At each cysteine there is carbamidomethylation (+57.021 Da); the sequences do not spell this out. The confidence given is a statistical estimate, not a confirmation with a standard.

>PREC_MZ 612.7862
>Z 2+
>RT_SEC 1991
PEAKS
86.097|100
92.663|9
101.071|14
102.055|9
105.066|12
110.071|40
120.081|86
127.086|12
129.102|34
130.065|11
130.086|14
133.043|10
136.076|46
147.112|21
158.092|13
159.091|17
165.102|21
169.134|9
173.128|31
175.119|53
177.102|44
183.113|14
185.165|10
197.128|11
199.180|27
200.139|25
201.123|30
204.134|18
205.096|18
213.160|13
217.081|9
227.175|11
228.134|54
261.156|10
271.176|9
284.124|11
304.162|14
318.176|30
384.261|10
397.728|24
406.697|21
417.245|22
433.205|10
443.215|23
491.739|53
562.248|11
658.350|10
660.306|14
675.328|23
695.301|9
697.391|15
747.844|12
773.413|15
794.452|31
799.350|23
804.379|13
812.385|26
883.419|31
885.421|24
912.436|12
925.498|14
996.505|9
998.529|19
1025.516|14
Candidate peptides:
1. GFSCGS(+27.99)AIVGGGK	0.70
2. another sequence or form	0.30
Precursor neutral mass: 1223.558 Da
Peak identities: y(1) 147.11 | y(2) 204.13 | y(3) 261.16 | y(4) 318.18 | y(5) 417.25 | y(9) 773.41 | b(2) 205.10 | y(1)-H2O 129.10 | y(1)-NH3 130.09 | a(2) 177.10 | immonium L/I 86.10 | immonium F 120.08 | immonium C(cam) 133.04

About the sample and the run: Sample organism: Homo sapiens. Conditions of this sample: material: saliva. Proteins were cut into peptides with trypsin. How were the spectra acquired? On Q Exactive, using HCD.